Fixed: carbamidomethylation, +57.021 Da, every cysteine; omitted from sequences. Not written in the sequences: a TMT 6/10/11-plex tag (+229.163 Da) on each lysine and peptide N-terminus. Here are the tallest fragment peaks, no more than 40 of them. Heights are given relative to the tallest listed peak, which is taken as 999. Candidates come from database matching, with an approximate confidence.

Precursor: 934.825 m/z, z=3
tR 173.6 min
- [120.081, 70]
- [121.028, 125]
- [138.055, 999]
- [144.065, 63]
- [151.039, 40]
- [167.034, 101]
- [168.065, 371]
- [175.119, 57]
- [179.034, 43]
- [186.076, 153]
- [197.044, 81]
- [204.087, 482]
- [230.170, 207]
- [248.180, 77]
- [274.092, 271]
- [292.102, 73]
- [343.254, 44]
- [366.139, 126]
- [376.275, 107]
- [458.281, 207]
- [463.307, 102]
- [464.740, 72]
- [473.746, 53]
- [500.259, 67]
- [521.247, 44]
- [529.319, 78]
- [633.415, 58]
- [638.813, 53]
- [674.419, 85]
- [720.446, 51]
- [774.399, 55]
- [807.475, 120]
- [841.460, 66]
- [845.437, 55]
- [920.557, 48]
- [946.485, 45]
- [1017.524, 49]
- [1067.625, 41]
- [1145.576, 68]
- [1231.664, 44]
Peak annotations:
- 120.081: imm. F
- 230.170: tag ion
- 376.275: y1
- 463.307: y2
- 633.415: y4
- 720.446: y5
- 774.399: b5
- 807.475: y6
- 845.437: b6
- 920.557: y7
- 946.485: b7
- 1017.524: b8
- 1067.625: y8
- 1145.576: b9
Top candidate: VAMQDATAQMAM[+15.9949]LQFISSGLSK (0.85); else VAMQDATAQM[+15.9949]AMLQFISSGLSK (0.10)
The peaks do not settle the modification site.
Molecular formula: C115[13C]8H206N28[15N]2O37S3; Calculated monoisotopic mass: 2801.4531 Da; Explained intensity: 22%; Bonds covered: 12 of 21; From protein: Aconitate hydratase, mitochondrial (ACO2, Q99798); Position in protein: 96-117; Order not shown by the fragments: V1-D5, M10-Q14, G19-L20

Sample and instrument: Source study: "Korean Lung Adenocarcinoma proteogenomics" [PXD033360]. The biological material was derived from Homo sapiens. Conditions of this sample: material: lung tissue; clinical group: never-smoker lung adenocarcinoma without EGFR or ALK alteration; extract: tryptic peptides, high-pH reversed-phase fraction, global proteome; fraction: 1. Proteolytic enzyme: trypsin. Spectra were recorded on Q Exactive using HCD fragmentation.